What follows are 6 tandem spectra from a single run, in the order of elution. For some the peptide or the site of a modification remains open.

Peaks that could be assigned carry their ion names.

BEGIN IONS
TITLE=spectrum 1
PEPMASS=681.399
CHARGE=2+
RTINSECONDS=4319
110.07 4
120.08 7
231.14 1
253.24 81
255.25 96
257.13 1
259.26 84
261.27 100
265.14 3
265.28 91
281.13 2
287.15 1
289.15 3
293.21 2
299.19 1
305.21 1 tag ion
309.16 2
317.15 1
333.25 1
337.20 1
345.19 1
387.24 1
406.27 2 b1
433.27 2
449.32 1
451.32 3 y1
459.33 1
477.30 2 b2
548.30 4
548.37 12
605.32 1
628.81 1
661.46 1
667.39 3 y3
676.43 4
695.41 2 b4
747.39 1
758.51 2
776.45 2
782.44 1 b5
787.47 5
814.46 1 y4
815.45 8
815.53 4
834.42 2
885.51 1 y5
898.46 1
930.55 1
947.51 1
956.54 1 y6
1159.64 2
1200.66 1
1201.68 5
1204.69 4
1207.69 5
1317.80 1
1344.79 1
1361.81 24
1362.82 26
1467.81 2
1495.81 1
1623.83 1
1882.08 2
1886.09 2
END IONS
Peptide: [+304.2071]-TAAFSEK[+304.2071]
Match probability: 90%
Modified residues: a TMTpro tag on the N-terminus and a TMTpro tag on K7 | Formula: C49[13C]14H102N10[15N]4O18 | Monoisotopic mass: 1360.7848 Da | Bonds covered: 6 of 6 | Order not shown by the fragments: none

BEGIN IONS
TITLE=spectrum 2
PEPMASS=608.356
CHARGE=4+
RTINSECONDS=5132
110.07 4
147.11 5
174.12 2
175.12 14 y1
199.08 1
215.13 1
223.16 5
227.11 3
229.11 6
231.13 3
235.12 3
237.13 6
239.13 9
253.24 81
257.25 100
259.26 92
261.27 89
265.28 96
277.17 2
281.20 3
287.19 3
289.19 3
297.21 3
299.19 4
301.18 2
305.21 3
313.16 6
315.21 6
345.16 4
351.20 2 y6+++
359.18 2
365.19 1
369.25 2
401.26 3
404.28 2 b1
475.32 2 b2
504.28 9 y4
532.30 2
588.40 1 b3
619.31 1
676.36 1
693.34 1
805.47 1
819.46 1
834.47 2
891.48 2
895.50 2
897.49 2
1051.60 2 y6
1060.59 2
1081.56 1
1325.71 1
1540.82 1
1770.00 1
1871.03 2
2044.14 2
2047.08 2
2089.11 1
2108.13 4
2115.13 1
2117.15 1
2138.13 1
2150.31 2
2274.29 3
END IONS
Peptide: [+304.2071]-VALEDK[+304.2071]DK[+304.2071]DLTDR
Match probability: 90%
Modified residues: a TMTpro tag on the N-terminus, a TMTpro tag on K6 and a TMTpro tag on K8 | Formula: C87[13C]21H183N21[15N]6O34 | Monoisotopic mass: 2429.3947 Da | Bonds covered: 6 of 12 | Order not shown by the fragments: E4-D7, K8-D9, L10-D12

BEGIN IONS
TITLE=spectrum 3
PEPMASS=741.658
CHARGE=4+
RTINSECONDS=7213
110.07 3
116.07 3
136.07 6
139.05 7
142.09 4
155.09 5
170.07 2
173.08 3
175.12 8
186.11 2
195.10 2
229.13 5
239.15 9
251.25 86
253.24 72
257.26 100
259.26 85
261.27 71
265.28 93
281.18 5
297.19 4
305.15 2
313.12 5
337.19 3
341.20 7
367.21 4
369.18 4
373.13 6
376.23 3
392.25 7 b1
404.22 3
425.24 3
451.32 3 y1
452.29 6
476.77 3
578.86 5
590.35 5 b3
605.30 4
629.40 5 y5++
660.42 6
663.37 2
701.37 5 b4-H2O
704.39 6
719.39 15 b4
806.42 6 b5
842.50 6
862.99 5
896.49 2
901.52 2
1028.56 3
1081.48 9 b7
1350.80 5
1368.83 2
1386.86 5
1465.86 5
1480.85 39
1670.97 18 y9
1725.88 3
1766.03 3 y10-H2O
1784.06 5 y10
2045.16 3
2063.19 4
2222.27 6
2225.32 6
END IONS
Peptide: [+304.2071]-SPTESC[+57.0215]DVLGDIQTC[+57.0215]IK[+304.2071]K[+304.2071]
Match probability: 90%
Modified residues: a TMTpro tag on the N-terminus, carbamidomethylation on C6, carbamidomethylation on C15, a TMTpro tag on K17 and a TMTpro tag on K18 | Formula: C108[13C]21H218N26[15N]6O41S2 | Monoisotopic mass: 2962.5925 Da | Bonds covered: 9 of 17 | Order not shown by the fragments: P2-T3, C6-D7, G10-Q13, T14-K17

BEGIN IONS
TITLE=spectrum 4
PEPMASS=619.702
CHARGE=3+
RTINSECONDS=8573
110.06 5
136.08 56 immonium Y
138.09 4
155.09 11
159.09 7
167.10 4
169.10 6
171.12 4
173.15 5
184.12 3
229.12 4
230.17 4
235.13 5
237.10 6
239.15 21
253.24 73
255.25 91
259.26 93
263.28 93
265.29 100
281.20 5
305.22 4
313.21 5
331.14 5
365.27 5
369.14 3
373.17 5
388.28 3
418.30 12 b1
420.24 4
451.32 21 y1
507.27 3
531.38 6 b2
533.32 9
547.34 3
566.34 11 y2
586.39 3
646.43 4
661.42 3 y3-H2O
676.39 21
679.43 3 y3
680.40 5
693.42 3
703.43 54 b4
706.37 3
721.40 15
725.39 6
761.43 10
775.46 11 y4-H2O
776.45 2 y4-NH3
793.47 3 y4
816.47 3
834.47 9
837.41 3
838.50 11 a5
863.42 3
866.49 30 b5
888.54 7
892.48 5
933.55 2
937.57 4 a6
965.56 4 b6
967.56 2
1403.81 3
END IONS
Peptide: [+304.2071]-LLGDYVVNLDK[+304.2071]
Match probability: 99%
Modified residues: a TMTpro tag on the N-terminus and a TMTpro tag on K11 | Formula: C73[13C]14H143N15[15N]4O24 | Monoisotopic mass: 1856.0904 Da | Bonds covered: 9 of 10 | Order not shown by the fragments: G3-D4

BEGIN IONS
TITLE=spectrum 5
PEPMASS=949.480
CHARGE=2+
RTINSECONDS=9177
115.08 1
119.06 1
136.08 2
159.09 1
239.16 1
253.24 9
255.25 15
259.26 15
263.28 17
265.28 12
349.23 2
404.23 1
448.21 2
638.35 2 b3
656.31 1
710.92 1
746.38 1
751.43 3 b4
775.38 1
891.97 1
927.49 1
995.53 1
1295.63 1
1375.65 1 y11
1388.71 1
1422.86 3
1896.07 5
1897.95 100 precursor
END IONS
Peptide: [+304.2071]-FADLPC[+57.0215]ELQDMVR
Match probability: 90%
Modified residues: a TMTpro tag on the N-terminus and carbamidomethylation on C6 | Formula: C76[13C]7H133N19[15N]2O25S2 | Monoisotopic mass: 1896.9398 Da | Bonds covered: 3 of 12 | Order not shown by the fragments: F1-A2, P5-R13

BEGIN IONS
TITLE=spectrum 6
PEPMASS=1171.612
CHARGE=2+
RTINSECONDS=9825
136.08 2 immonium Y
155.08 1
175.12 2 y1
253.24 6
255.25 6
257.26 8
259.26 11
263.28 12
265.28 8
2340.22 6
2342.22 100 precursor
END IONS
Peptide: [+304.2071]-AVYQDMPLIWTPGYLDR
Match probability: 60%

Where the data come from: Source organism: Cricetulus griseus. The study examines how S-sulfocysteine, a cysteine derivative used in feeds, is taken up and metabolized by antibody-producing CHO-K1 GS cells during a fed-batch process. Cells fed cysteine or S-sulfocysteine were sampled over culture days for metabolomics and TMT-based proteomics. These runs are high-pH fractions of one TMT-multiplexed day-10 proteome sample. The sample: run type: fraction series; strain: CHO-K1 GS; material: cells; extract: tryptic peptides, high pH reversed-phase fraction; fraction: fraction 3. Cleaved with trypsin. MS used: timsTOF Pro.